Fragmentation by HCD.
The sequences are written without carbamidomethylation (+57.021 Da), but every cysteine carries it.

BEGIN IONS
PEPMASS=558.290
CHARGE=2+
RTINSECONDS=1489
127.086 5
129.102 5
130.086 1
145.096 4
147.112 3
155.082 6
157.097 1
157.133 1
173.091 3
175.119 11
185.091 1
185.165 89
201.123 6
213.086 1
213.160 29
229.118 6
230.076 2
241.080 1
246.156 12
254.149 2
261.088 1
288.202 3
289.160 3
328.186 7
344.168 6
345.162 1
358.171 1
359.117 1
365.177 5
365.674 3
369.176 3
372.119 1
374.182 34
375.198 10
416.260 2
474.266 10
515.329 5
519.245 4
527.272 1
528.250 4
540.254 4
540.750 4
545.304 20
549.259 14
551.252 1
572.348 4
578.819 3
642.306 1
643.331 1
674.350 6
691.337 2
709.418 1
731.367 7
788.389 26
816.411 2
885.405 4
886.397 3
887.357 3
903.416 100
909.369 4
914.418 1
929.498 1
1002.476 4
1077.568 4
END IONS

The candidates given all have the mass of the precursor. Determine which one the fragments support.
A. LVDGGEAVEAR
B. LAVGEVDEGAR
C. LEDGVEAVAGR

Choice A (LVDGGEAVEAR). For the b and y ions, the match counts are 13 for A, 3 for B and 2 for C.

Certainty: 0.99
Fragment annotation:
175.119  y1 +R
246.156  y2 +A
375.198  y3 +E
474.266  y4 +V
545.304  y5 +A
674.350  y6 +E
731.367  y7 +G
788.389  y8 +G
903.416  y9 +D
1002.476  y10 +V
213.160  b2 +LV
328.186  b3 +D
642.306  b7
358.171  y3-NH3
885.405  y9-H2O
886.397  y9-NH3
185.165  a2
201.123  int(VE-CO)
229.118  int(VE)
230.076  int(DGG)
359.117  int(DGGE)